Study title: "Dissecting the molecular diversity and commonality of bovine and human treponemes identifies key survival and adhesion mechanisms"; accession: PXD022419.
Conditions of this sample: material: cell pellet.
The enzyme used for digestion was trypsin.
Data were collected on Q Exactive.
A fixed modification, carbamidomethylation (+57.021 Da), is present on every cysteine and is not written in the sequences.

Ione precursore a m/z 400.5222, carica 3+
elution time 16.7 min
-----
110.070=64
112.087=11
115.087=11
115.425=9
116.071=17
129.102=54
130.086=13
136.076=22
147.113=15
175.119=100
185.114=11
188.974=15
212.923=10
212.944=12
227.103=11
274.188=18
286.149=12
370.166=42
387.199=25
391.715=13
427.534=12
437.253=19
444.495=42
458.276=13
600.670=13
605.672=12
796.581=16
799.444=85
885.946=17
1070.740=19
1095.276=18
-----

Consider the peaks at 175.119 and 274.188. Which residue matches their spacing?
Spacing 99.069 -> valine (V), residue mass 99.068.

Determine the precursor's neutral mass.
1198.545 Da, i.e. (m/z − 1.00728) × 3.

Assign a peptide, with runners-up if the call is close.
RETM(+15.99)DNYVR
Certainty: near certain, 99%

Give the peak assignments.
imm. R-NH3 112.087
imm. Y 136.076
y1+ 175.119
y2+ 274.188
b2+ 286.149
b3+ 387.199
y3+ 437.253